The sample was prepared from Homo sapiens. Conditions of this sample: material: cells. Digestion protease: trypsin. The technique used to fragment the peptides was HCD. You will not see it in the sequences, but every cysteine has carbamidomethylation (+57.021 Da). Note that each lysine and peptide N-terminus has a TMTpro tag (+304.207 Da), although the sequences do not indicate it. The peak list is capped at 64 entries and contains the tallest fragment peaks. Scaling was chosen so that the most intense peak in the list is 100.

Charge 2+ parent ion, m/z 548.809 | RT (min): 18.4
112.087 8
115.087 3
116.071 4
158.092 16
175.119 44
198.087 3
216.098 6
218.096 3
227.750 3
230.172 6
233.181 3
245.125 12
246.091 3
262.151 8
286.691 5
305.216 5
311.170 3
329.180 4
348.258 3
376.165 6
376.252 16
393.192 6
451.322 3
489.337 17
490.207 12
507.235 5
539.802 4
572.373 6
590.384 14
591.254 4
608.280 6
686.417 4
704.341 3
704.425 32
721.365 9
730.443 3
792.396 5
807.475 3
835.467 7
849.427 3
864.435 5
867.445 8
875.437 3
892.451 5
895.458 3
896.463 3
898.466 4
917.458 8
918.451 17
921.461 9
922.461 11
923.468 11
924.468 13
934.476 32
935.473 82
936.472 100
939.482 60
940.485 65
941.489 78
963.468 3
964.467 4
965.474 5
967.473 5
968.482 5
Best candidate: ALTNMSR
Posterior probability: 99%
Modifications: only the fixed ones
Calculated monoisotopic mass: 1095.6031 Da
Matched intensity: 30%
Cleavages seen: 6 of 6
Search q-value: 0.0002
From protein: Polymerase delta-interacting protein 3 (POLDIP3, Q9BY77)
Taxon: Homo sapiens
Fragment matches:
112.087 8 immonium R-17
115.087 3 ?
116.071 4 ?
158.092 16 y1-17
175.119 44 y1
198.087 3 ?
216.098 6 ?
218.096 3 ?
227.750 3 ?
230.172 6 ?
233.181 3 ?
245.125 12 y2-17
246.091 3 ?
262.151 8 y2
286.691 5 ?
305.216 5 whole tag
311.170 3 int. LTN-18
329.180 4 int. LTN
348.258 3 a1
376.165 6 y3-17
376.252 16 b1
393.192 6 y3
451.322 3 ?
489.337 17 b2
490.207 12 y4-17
507.235 5 y4
539.802 4 parent-18(2+)
572.373 6 b3-18
590.384 14 b3
591.254 4 y5-17
608.280 6 y5
686.417 4 b4-18
704.341 3 y6-17
704.425 32 b4
721.365 9 y6
730.443 3 ?
792.396 5 ?
807.475 3 a5
835.467 7 b5
849.427 3 ?
864.435 5 ?
867.445 8 ?
875.437 3 ?
892.451 5 ?
895.458 3 ?
896.463 3 ?
898.466 4 ?
917.458 8 ?
918.451 17 ?
921.461 9 ?
922.461 11 ?
923.468 11 ?
924.468 13 ?
934.476 32 ?
935.473 82 ?
936.472 100 ?
939.482 60 ?
940.485 65 ?
941.489 78 ?
963.468 3 ?
964.467 4 ?
965.474 5 ?
967.473 5 ?
968.482 5 ?